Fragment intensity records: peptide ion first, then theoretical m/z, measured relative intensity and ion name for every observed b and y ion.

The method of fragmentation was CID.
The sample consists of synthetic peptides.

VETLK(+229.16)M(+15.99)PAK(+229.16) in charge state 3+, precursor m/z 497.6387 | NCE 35
229.118 6 b2
272.686 16 y3++
330.166 5 b3
346.204 20 y4++
376.276 18 y1
400.758 24 b5++
443.250 5 b4
447.313 11 y2
474.275 86 b6++
522.802 1 b7++
524.833 29 y5++
544.366 100 y3
558.320 10 b8++
581.375 12 y6++
631.899 22 y7++
691.401 20 y4
800.508 9 b5
947.543 5 b6

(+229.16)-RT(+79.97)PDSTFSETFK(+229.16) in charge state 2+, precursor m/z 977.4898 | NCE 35
376.276 34 y1
386.271 10 b1
484.226 2 b6++
523.344 16 y2
544.795 3 y7++
567.285 3 b2
588.311 5 y8++
601.276 12 b8++
624.392 24 y3
664.338 3 b3
694.351 3 y10++
716.321 27 b10++
753.434 11 y4
779.365 72 b4
784.858 8 y11++
789.856 64 b11++
840.466 18 y5
866.397 7 b5
987.535 15 y6
1088.583 15 y7
1114.513 3 b7
1175.615 100 y8
1201.545 1 b8
1290.641 2 y9
1330.588 10 b9
1387.694 92 y10
1431.635 3 b10
1568.708 5 y11
1578.704 6 b11

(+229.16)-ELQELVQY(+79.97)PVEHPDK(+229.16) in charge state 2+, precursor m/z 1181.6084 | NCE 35
359.213 8 b1
376.276 58 y1
472.297 11 b2
491.303 16 y2
525.793 2 y7++
588.355 65 y3
600.355 20 b3
647.308 4 y8++
711.337 3 y9++
725.414 32 y4
729.398 57 b4
760.871 4 y10++
817.413 4 y11++
842.482 76 b5
854.457 16 y5
881.934 3 y12++
887.934 10 b12++
936.461 10 b13++
941.551 84 b6
953.525 14 y6
993.974 18 b14++
1002.506 11 y14++
1050.578 100 y7
1069.609 67 b7
1293.608 21 y8
1312.639 81 b8
1409.692 1 b9
1421.666 6 y9
1508.760 12 b10
1520.735 20 y10
1633.819 15 y11
1637.802 42 b11
1762.861 3 y12
1774.861 45 b12
1871.914 6 b13
1890.920 4 y13
1986.941 40 b14

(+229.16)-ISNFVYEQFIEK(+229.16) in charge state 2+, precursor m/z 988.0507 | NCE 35
343.254 19 b1
376.276 37 y1
430.286 11 b2
505.318 40 y2
544.329 36 b3
618.402 26 y3
691.398 76 b4
765.471 40 y4
773.411 3 y10++
790.466 80 b5
893.529 39 y5
953.529 42 b6
1022.572 38 y6
1082.572 48 b7
1185.635 100 y7
1210.631 37 b8
1284.704 44 y8
1357.699 29 b9
1431.772 18 y9
1470.783 25 b10
1545.815 14 y10
1599.826 27 b11
1632.847 42 y11

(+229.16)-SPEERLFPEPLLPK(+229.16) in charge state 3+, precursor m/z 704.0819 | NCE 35
237.168 1 y2++
317.202 15 b1
376.276 13 y1
398.778 3 y5++
414.724 14 b5++
463.300 4 y6++
471.266 5 b6++
473.328 100 y2
511.826 2 y7++
543.298 31 b3
544.801 23 b7++
585.360 2 y8++
586.413 16 y3
593.327 6 b8++
657.848 69 b9++
672.340 11 b4
706.375 5 b10++
719.953 11 y10++
762.917 23 b11++
784.474 43 y11++
796.549 59 y5
819.459 28 b12++
828.441 2 b5
848.995 1 y12++
867.985 2 b13++
897.522 64 y13++
925.592 6 y6
941.525 23 b6
1022.645 12 y7
1088.594 5 b7
1169.713 2 y8
1282.797 2 y9
1314.689 5 b9
1524.826 2 b11
1637.910 7 b12

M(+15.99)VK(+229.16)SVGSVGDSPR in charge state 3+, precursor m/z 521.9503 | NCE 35
175.119 9 y1
247.111 36 b2
272.172 4 y2
302.688 42 b3++
315.664 5 y6++
346.204 25 b4++
359.204 16 y3
387.691 18 y8++
395.738 27 b5++
424.249 7 b6++
437.225 4 y9++
467.765 11 b7++
474.231 15 y4
480.741 9 y10++
531.252 42 y5
545.810 5 b9++
603.323 15 b10++
604.369 13 b3
630.321 15 y6
646.840 5 b11++
659.370 31 y11++
691.401 5 b4
695.366 9 b12++
708.904 4 y12++
717.353 13 y7
774.374 100 y8
790.469 4 b5
873.442 4 y9
960.474 4 y10

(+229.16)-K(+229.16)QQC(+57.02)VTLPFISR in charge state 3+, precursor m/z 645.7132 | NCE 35
262.151 3 y2
294.218 8 b1++
310.182 3 y5++
358.247 18 b2++
366.724 5 y6++
375.235 4 y3
422.276 27 b3++
502.292 46 b4++
522.303 4 y4
546.797 1 y9++
551.826 28 b5++
587.428 10 b1
602.350 100 b6++
610.826 1 y10++
619.356 56 y5
658.892 91 b7++
707.418 10 b8++
715.487 6 b2
732.440 16 y6
780.952 61 b9++
833.488 42 y7
837.494 14 b10++
843.545 4 b3
881.010 24 b11++
932.556 18 y8
1003.576 1 b4
1092.587 13 y9
1102.644 3 b5
1203.692 5 b6
1220.646 5 y10
1316.776 6 b7
1348.704 5 y11

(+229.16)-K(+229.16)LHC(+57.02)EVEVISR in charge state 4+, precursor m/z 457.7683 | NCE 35
175.119 2 y1
237.655 3 y4++
262.151 11 y2
279.862 1 b3+++
333.205 10 b4+++
350.760 2 b2++
351.711 3 y6++
375.235 27 y3
376.854 100 y9+++
409.242 96 b6+++
419.289 39 b3++
452.257 24 b7+++
474.303 30 y4
485.279 13 b8+++
496.247 13 y8++
499.305 7 b4++
563.826 44 b5++
564.777 5 y9++
603.346 45 y5
613.360 21 b6++
677.881 12 b7++
702.414 15 y6
727.416 7 b8++
831.457 1 y7

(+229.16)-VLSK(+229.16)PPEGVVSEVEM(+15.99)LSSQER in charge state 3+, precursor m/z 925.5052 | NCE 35
329.239 17 b1
443.810 33 b4++
519.252 17 y4
605.384 67 b7++
606.284 33 y5
633.895 50 b8++
683.429 67 b9++
719.368 33 y6
732.963 100 b10++
776.479 33 b11++
841.000 67 b12++
866.404 33 y7
886.613 50 b4
890.535 67 b13++
955.056 50 b14++
995.446 33 y8
1028.574 17 b15++
1085.116 17 b16++
1094.515 33 y9
1167.096 17 y19++
1223.557 67 y10
1266.782 17 b8
1300.698 33 b20++
1310.589 67 y11
1409.658 33 y12
1565.748 17 y14

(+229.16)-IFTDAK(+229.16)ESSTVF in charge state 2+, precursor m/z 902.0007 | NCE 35
343.254 11 b1
490.323 9 b2
567.850 9 b6++
591.370 5 b3
632.371 23 b7++
675.887 13 b8++
706.397 67 b4
719.403 22 b9++
769.927 74 b10++
777.434 4 b5
819.461 100 b11++
1026.567 6 y7
1097.604 59 y8
1134.692 3 b6
1212.631 8 y9
1263.735 2 b7
1313.679 12 y10
1350.767 1 b8
1460.747 25 y11

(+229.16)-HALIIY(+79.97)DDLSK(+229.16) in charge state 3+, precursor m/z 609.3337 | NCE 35
332.721 7 b4++
367.229 1 b1
376.276 46 y1
389.263 9 b5++
438.266 2 b2
463.308 97 y2
510.778 16 b6++
525.241 2 y6++
551.350 11 b3
568.291 31 b7++
576.392 21 y3
581.783 14 y7++
625.805 100 b8++
638.325 6 y8++
664.434 24 b4
682.347 98 b9++
691.419 10 y4
725.863 41 b10++
777.518 10 b5
806.446 9 y5
1049.475 7 y6
1250.602 2 b8